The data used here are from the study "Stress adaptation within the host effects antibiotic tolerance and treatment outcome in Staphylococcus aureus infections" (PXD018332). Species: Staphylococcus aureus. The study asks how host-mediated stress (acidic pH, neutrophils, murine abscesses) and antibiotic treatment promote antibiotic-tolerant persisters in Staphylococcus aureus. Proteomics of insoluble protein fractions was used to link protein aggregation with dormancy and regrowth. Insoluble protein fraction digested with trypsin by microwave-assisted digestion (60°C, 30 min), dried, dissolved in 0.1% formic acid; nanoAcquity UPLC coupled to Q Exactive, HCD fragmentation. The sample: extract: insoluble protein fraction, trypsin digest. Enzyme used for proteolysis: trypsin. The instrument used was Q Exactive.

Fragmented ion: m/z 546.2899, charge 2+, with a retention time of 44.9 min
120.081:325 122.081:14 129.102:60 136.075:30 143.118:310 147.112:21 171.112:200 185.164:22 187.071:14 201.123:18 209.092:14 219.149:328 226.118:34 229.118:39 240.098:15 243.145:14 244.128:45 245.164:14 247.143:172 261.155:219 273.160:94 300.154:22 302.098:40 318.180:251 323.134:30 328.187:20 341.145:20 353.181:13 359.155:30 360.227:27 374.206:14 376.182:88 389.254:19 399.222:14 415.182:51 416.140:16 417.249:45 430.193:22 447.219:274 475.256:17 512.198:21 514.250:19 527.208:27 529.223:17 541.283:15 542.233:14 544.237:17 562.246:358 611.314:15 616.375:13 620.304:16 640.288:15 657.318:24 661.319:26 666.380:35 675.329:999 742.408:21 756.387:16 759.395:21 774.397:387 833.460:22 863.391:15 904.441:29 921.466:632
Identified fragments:
- imm. F, 120.081
- y1-18, 129.102
- a2, 143.118
- y1, 147.112
- b2, 171.112
- DA internal, 187.071
- LD-28 internal, 201.123
- VF-28 internal, 219.149
- LD internal, 229.118
- y2-18, 243.145
- y2-17, 244.128
- VF internal, 247.143
- y2, 261.155
- LDA internal, 300.154
- DAD internal, 302.098
- b3, 318.180
- VLD internal, 328.187
- y3-17, 359.155
- FVL internal, 360.227
- y3, 376.182
- a4, 389.254
- VLDA internal, 399.222
- LDAD internal, 415.182
- DADN internal, 416.140
- b4, 417.249
- y4-17, 430.193
- y4, 447.219
- FVLD internal, 475.256
- y5-18, 544.237
- y5, 562.246
- y6-18, 657.318
- y6, 675.329
- y7-18, 756.387
- y7, 774.397
- y8-17, 904.441
- y8, 921.466
Best match: AVFVLDADNK, 99%
PTMs: none
Elemental formula: C49H78N12O16
Precursor mass error: -0.6 ppm
Explained intensity: 89%